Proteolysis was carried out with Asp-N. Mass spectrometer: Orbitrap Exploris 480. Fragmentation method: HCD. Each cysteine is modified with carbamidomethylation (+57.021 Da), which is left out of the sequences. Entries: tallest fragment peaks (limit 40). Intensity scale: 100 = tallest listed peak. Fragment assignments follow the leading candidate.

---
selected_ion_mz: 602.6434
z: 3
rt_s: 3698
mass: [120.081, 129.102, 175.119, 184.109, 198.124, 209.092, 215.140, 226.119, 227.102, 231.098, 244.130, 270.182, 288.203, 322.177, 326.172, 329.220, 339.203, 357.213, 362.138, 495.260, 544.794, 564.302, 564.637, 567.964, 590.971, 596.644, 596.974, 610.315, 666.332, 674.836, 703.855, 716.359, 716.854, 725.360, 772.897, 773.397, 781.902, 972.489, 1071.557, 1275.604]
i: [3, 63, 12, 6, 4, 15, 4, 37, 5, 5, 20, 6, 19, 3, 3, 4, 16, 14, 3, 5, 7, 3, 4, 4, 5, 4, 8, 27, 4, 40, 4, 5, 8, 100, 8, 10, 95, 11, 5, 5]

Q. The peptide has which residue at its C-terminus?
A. That is arginine (R).

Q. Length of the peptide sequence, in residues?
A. A total of 15 residues.

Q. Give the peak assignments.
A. y1 +R 175.12 | y2 +L 288.20 | y8^2+ 495.26 | y9^2+ +V 544.79 | y10^2+ +M 610.32 | y11^2+ +E 674.84 | y12^2+ +T 725.36 | y13^2+ +L 781.90 | y14^3+ +K 564.30 | b2 +DK 244.13 | b3 +L 357.21 | y5-17^2+ 322.18 | y8-17 972.49 | y9-17 1071.56 | y12-18^2+ 716.36 | y13-18^2+ 772.90 | b2-18 226.12 | b2-17 227.10 | b3-18 339.20 | a3 329.22 | prec-18^3+ 596.64 | prec-17^3+ 596.97 | internal LT 215.14 | internal TE 231.10 | internal TEM 362.14 | y14^3+ iso1 564.64 | y12-18^2+ iso1 716.85 | y13-18^2+ iso1 773.40

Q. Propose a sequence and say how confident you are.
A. DKLTEMVSNQSRELR (high, 99%)